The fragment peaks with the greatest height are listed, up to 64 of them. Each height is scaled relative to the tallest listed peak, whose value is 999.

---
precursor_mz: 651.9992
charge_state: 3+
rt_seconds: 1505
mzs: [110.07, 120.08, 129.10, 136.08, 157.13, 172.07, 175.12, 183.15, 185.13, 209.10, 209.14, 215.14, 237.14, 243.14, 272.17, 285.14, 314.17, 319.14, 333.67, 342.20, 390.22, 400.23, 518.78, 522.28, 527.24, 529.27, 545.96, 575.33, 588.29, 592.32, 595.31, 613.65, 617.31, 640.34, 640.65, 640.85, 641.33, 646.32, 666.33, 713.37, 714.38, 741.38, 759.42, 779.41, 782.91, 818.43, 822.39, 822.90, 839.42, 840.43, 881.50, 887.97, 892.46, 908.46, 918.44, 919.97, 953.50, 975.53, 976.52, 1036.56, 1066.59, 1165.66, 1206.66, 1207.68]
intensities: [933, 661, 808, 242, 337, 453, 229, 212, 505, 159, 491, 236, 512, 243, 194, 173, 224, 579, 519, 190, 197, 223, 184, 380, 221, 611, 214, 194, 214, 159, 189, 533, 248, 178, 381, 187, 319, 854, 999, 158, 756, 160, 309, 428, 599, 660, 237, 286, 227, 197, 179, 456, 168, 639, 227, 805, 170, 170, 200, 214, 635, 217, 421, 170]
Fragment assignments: {"110.07": "H immonium", "120.08": "F immonium", "172.07": "b2", "175.12": "y1", "209.10": "internal AH", "215.14": "internal EI-CO", "243.14": "internal EI", "272.17": "y2", "285.14": "internal HF", "319.14": "b3", "333.67": "y5(2+)", "390.22": "y6(2+)", "400.23": "y3", "518.78": "y8(2+)", "527.24": "b5", "529.27": "y4", "545.96": "y13(3+)", "575.33": "y9(2+)", "588.29": "b10(2+)", "640.85": "y10(2+)", "646.32": "prec-NH3(3+)", "666.33": "y5", "713.37": "b12(2+)", "714.38": "y11(2+)", "779.41": "y6", "782.91": "y12(2+)", "818.43": "y13(2+)", "908.46": "y7", "918.44": "b8", "1036.56": "y8"}
Peptide candidates: {"NGFAHFMLKEIHEQPR": "very high"}
Modifications: none; Theoretical neutral mass: 1952.9679 Da; Mass error: +4.0 ppm; Backbone bonds with an ion: 14 of 15

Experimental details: This sample is of Desulfofundulus sp. TPOSR origin. Recorded for this sample: strain: TPOSR (DSM 110707); genome: GCF_011393055.1; material: cells; treatment: lactate (20 mM) as electron donor; time: mid-exponential phase. Enzymatic digestion was performed using trypsin. Fragmentation was carried out by HCD, with Orbitrap Exploris 480 as the instrument.